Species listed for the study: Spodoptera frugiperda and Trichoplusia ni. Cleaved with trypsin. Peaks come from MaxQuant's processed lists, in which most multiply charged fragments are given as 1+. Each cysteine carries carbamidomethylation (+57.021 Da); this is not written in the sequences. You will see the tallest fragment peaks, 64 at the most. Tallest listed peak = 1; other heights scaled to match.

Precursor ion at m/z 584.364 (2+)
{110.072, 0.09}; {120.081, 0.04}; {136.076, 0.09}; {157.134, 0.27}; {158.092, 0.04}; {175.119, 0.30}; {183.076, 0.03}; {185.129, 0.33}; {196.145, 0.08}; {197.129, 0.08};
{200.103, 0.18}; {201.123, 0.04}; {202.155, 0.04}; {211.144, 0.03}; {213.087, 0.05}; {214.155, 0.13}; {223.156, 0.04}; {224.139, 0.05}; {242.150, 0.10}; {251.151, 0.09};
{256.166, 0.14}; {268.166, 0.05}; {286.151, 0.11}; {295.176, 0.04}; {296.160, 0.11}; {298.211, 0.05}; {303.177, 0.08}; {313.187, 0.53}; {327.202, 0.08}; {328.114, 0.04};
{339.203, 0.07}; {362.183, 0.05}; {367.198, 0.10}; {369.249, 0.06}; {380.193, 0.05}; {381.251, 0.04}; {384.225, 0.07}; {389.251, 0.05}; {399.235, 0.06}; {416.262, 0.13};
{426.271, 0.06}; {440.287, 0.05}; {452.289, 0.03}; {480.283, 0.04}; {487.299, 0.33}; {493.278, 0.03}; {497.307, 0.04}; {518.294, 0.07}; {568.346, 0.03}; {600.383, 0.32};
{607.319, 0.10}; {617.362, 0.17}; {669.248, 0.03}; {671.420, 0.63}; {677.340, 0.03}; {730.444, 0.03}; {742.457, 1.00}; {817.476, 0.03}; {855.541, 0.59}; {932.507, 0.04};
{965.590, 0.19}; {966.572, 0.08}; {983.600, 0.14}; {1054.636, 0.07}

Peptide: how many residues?
Residue count: 11.

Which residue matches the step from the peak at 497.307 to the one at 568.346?
The step is 71.039; alanine (A) has residue mass 71.037 and matches it.

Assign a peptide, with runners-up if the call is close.
LAQLAALALQR, 0.99

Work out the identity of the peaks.
157.134 a2 | 158.092 y1-NH3 | 175.119 y1 | 185.129 b2 | 200.103 internal AQ | 214.155 internal QL-CO | 242.150 internal QL | 256.166 internal LAA | 286.151 y2-NH3 | 295.176 b3-H2O | 296.160 b3-NH3 | 298.211 internal LAL | 303.177 y2 | 313.187 b3 | 327.202 internal AALA | 369.249 internal LAAL | 384.225 internal AQLA | 399.235 y3-NH3 | 416.262 y3 | 426.271 b4 | 480.283 b5-NH3 | 487.299 y4 | 497.307 b5 | 568.346 b6 | 600.383 y5 | 671.420 y6 | 742.457 y7 | 855.541 y8 | 966.572 y9-NH3 | 983.600 y9 | 1054.636 y10

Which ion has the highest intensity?
m/z 742.457 is assigned as y7, that is, the last 7 residues (AALALQR), charge 1+.

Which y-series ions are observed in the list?
y1, y2, y3, y4, y5, y6, y7, y8, y9 and y10.